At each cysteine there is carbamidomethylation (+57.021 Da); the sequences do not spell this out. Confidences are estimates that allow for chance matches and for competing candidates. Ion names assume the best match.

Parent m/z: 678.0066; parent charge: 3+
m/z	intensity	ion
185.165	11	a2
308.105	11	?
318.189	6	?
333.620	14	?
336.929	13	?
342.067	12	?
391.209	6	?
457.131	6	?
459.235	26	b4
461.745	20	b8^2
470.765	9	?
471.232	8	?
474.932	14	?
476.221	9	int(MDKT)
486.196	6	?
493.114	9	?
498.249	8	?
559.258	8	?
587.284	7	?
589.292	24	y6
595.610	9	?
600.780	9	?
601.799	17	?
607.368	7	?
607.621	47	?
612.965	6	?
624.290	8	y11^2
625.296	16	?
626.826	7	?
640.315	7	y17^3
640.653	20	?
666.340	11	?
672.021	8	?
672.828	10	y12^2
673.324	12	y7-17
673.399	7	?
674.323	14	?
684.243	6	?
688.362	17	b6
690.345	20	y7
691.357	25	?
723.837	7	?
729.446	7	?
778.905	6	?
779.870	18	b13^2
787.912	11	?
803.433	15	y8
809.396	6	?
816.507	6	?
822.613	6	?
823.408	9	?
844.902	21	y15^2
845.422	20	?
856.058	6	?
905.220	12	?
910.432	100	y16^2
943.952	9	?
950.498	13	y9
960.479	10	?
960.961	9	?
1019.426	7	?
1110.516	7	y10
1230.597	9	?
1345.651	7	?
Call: LVMDKTPHCFLTDQGAAK (confidence 99%)
PTMs: only the fixed ones
Elemental formula: C88H142N24O27S2
Explained intensity: 41%
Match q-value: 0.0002
Measured neutral mass: 2030.998 Da
Residues the ladder does not order: K5-T6, Q14-K18

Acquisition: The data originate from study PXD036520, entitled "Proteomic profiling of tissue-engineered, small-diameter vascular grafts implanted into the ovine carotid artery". Taxonomy: Ovis aries. Enzymatic digestion was performed using trypsin. The spectra were recorded on timsTOF Pro.